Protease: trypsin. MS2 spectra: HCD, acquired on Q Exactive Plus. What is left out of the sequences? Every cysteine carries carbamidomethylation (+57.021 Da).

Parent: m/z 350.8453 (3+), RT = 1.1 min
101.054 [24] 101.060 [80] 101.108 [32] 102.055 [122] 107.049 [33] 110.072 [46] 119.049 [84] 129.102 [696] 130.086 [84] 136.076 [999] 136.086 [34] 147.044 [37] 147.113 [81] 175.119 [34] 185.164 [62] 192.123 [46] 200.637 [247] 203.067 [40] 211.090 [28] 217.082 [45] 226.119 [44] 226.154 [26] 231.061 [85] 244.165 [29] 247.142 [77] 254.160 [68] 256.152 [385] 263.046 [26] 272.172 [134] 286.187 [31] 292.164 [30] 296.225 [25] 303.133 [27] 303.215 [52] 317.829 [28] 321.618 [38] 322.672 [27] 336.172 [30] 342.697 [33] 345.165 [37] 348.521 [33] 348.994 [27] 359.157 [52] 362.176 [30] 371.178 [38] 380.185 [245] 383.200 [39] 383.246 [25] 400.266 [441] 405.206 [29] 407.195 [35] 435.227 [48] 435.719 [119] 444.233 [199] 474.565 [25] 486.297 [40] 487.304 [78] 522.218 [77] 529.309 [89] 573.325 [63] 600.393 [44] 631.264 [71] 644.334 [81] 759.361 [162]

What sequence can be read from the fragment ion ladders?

The precursor at m/z 350.8453 with charge 3+ has a neutral mass of 1049.514 Da.

y ions in order from the C-terminus, measured from water plus a proton (19.018):
y1 147.113: +128.095 = K
y2 303.215: +156.102 = R
y3 400.266: +97.051 = P
y4 529.309: +129.043 = E
y5 644.334: +115.025 = D
y6 759.361: +115.027 = D
How far from the last y ion to MH+? 291.16 = maybe K + Y; order not shown

b series, N-terminal residue first, counted from a proton (1.007):
b2 292.164: +291.157 = maybe K + Y; order not shown
b3 407.195: +115.031 = D
b4 522.218: +115.023 = D

These singly charged ions give only part of the sequence: {291.157}DDEPRK.

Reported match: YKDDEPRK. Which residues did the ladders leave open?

YK accounts for the 291.157 gap (calc. 291.158).
The peptide's calculated mass is 1049.514 Da.

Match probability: 99%
Marked peaks:
y1 147.11
y2 303.22
y3 400.27
y3^2 200.64
y4 529.31
y5 644.33
y5^2 322.67
y6 759.36
y6^2 380.19
y7^2 444.23
b2 292.16
b3 407.20
b4 522.22
y1-H2O 129.10
y1-NH3 130.09
y2-NH3 286.19
y3-NH3^2 192.12
y4-H2O^2 256.15
y6-H2O^2 371.18
y7-H2O^2 435.23
y7-NH3^2 435.72
prec-NH3^3 345.17
internal-DD-CO 203.07
internal-DD 231.06
internal-PR 254.16
internal-KDD 359.16
internal-EPR 383.20
Imm-K 101.11
Imm-E 102.06
Imm-Y 136.08